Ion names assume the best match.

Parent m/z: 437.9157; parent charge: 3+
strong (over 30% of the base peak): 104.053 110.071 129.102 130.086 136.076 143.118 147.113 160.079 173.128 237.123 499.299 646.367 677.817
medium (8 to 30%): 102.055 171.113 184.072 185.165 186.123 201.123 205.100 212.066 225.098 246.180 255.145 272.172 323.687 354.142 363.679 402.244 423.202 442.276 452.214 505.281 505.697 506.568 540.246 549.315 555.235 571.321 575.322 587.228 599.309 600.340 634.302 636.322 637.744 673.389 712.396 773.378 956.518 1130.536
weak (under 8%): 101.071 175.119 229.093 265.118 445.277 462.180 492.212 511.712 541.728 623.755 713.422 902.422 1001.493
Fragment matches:
175.12 → y1 +R
272.17 → y2 +P
442.28 → y4 +GL
499.30 → y5 +G
600.34 → y6 +T
713.42 → y7 +I
956.52 → y10 +AGD
571.32 → y12^2 +GK
171.11 → b2 +AV
599.31 → b7
712.40 → b8 +I
255.15 → y2-17
143.12 → a2
Candidate: AVGKAGDITGGLPR
Confidence: 99%
Formula: C56H98N18O18; Theoretical neutral mass: 1310.7306 Da; Precursor mass error: -4.1 ppm; Intensity explained: 18%; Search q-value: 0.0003; Neutral mass: 1310.725 Da; Residues whose order the peaks leave open: A1-V2, G3-K4, A5-D7, G11-L12
Probably mixed in: MTYSHEVEHMC(cam)VVK/4 at m/z 438.20, with y1 147.11, y2 246.18, y4 505.28, y5 636.32, y6 773.38, y7 902.42, y8 1001.49, y9 1130.54

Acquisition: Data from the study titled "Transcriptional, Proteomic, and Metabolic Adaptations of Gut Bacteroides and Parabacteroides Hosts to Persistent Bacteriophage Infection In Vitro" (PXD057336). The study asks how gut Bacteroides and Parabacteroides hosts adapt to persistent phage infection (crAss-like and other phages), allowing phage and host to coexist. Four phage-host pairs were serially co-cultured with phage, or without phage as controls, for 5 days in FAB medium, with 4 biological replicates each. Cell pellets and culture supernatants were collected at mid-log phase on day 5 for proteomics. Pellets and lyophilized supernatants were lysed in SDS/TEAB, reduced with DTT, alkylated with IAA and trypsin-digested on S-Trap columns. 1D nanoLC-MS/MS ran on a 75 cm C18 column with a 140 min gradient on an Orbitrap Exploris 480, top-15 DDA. For digestion, trypsin was used. Precursors were fragmented using HCD; instrument: Orbitrap Exploris 480.